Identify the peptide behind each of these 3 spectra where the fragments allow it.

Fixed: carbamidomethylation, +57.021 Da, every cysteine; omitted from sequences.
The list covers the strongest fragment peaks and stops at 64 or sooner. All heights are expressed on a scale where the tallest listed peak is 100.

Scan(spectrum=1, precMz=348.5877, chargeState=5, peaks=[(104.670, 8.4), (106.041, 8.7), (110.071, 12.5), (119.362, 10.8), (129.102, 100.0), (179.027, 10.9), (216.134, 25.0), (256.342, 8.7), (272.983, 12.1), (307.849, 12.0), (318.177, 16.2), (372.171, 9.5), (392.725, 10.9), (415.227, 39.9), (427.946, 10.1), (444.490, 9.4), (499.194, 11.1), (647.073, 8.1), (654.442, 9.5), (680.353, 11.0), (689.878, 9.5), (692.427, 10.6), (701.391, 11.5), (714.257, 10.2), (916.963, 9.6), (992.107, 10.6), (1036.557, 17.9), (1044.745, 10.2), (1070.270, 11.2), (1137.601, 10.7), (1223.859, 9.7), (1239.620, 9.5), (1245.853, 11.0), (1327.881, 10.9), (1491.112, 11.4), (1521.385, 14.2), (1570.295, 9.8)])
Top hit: SKIGSTEN(deam)LKHQPGGGK (fairly confident, 85%)
Formula: C73H123N23O26
Bond coverage: 6 of 16
Protein: Microtubule-associated protein tau (MAPT, P10636)
Residues whose order the peaks leave open: S1-K2, I3-E7, L9-K10, H11-Q12, G14-K17
Peak labels: 110.071: H immonium; 129.102: y(1)-H2O; 216.134: b(2); 307.849: y(9)+++; 318.177: y(4); 415.227: y(5); 680.353: y(7); 1036.557: y(10)

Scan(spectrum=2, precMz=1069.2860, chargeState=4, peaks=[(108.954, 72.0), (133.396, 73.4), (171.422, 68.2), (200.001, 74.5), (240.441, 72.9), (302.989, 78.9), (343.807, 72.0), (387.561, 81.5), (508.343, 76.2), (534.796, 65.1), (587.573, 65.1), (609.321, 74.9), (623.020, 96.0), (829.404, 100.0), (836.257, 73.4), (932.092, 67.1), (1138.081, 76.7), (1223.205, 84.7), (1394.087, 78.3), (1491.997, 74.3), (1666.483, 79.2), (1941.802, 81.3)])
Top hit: PLPSSNIHRPKPSRPTPGNTSKQGDPSKNSM(ox)TLDLNSSSK (doubtful, 35%)
Peak labels: 829.404: b(8)-NH3

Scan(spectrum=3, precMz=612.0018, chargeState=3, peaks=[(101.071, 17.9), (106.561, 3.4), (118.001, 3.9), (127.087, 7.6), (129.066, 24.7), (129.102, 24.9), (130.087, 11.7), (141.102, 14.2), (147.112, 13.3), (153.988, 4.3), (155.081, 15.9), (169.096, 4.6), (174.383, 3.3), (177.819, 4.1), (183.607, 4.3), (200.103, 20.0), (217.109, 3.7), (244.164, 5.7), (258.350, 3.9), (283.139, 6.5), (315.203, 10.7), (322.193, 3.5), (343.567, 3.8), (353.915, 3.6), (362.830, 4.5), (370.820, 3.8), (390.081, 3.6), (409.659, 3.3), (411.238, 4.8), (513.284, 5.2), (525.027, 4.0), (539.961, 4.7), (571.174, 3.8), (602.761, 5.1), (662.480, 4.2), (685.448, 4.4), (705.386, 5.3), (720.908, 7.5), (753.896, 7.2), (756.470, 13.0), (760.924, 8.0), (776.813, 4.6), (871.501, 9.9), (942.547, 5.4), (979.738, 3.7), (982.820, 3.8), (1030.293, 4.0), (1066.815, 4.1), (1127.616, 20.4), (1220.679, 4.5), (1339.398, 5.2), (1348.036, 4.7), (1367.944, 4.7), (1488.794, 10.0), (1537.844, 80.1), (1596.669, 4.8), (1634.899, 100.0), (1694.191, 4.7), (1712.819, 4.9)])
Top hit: GAAPPGQKGQAN(deam)ATRIPAK (confident, 99%)
Formula: C78H132N26O25
Bond coverage: 8 of 18
Protein: Microtubule-associated protein tau (MAPT, P10636)
Residues whose order the peaks leave open: G1-A2, P5-K8, G9-A11, A13-I16, P17-A18
Peak labels: 101.071: a(2); 127.087: internal-PG-CO; 129.066: b(2); 129.102: y(1)-H2O; 130.087: y(1)-NH3; 141.102: internal-AP-CO; 147.112: y(1); 155.081: internal-PG; 169.096: internal-AP; 200.103: b(3); 283.139: internal-PGQ; 315.203: y(3); 411.238: internal-PGQK; 756.470: y(7); 871.501: y(8); 1127.616: y(11); 1537.844: y(15); 1634.899: y(16)

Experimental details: organism=Homo sapiens. Entorhinal cortex homogenised in Triton buffer with PTM-enzyme inhibitors; Tau immunoprecipitated (Tau12, Tau5, HT7), SDS-PAGE, in-gel trypsin or AspN digest; nanoAcquity C18 nanoLC coupled to LTQ Orbitrap Velos Pro. Proteolytic enzyme: trypsin. Instrument: LTQ Orbitrap Velos.